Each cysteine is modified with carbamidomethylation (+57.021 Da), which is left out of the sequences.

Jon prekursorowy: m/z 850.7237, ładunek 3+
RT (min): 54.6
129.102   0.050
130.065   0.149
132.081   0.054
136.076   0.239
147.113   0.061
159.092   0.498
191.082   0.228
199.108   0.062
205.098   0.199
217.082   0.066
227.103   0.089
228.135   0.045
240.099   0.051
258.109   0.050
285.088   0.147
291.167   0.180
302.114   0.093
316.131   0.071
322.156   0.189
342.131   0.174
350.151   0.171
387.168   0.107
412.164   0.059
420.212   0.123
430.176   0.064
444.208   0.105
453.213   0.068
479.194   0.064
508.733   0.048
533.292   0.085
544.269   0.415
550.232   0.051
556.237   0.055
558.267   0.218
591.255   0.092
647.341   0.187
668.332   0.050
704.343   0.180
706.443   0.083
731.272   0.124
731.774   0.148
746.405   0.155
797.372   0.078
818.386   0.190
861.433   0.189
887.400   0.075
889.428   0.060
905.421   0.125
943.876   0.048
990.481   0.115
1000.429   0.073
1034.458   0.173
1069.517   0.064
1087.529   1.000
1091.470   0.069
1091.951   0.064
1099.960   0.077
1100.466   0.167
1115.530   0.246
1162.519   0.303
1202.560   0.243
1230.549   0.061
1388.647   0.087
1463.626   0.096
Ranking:
#1 SEVSSIN[+0.9840]SDLEWDPEDVNLEGSK (low)
#2 SEVSSINSDLEWDPEDVNLEGSK with an M+1 precursor (very low)
The 1 Da shift has two readings: isotope or deamidation.
From protein: Transmembrane protein 44 (TMEM44, Q2T9K0); Residues: 429-451; Observed mass: 2549.149 Da
Peak assignments for the first candidate:
ion	m/z
y(1)-H2O+	129.102
y(1)+	147.113
W immonium	159.092
int. PE-CO	199.108
b(2)+	217.082
int. PE	227.103
int. NL	228.135
y(3)+	291.167
int. WD	302.114
int. EW	316.131
int. DPE	342.131
y(4)+	420.212
y(5)+	533.292
y(10)++	544.269
y(6)+	647.341
int. PEDVNL	668.332
y(7)+	746.405
y(8)+	861.433
y(9)+	990.481
y(10)-H2O+	1069.517
y(10)+	1087.529
b(11)+	1162.519
y(11)+	1202.560
y(12)+	1388.647
b(13)+	1463.626

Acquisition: The sample was obtained from Homo sapiens. Tandem mass spectra were obtained by HCD.